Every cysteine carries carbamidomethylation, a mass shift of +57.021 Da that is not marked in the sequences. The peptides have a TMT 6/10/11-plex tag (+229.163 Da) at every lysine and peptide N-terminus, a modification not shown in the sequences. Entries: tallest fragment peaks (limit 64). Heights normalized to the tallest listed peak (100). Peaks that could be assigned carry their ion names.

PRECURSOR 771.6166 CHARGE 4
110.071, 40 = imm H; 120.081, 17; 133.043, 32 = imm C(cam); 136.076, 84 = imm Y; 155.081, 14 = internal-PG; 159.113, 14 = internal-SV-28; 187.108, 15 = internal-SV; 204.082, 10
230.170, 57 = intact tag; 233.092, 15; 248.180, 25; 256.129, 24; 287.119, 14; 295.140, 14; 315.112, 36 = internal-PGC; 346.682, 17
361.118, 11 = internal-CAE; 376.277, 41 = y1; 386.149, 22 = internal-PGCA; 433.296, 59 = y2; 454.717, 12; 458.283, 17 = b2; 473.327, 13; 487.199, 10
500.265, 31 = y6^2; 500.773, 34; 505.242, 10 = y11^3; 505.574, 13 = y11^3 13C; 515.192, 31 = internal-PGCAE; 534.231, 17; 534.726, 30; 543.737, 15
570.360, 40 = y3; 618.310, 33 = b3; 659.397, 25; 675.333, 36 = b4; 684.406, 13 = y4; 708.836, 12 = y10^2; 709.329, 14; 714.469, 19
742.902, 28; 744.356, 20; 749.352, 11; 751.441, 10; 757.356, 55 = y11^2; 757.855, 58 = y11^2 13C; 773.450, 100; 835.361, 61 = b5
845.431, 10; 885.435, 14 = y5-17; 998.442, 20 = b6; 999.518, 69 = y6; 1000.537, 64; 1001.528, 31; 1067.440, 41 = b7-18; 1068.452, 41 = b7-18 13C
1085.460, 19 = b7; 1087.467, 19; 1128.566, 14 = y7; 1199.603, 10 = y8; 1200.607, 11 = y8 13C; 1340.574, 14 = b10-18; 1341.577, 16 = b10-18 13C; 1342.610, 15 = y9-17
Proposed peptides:
1. DLCGCYSVSSVLPGCAEPW[Dioxidation]NHGK (confidence 0.90)
Modifications: dioxidation on W19; Formula: C126[13C]8H205N33[15N]2O42S3; Theoretical neutral mass: 3082.4353 Da; Precursor mass error: +0.7 ppm; Explained intensity: 64%; Cleavages seen: 15 of 22; Protein: Immunoglobulin heavy constant alpha 1 (IGHA1, P01876); Precursor neutral mass: 3082.437 Da; Order taken from the database: D1-L2, V8-L12, G14-C15, P18-W19

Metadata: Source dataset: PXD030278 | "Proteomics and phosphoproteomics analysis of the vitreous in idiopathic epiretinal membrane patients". Sample origin: Homo sapiens. The sample: material: vitreous humor. The protease used was trypsin. For these measurements the instrument was Orbitrap Exploris 480 and fragmentation was done by HCD.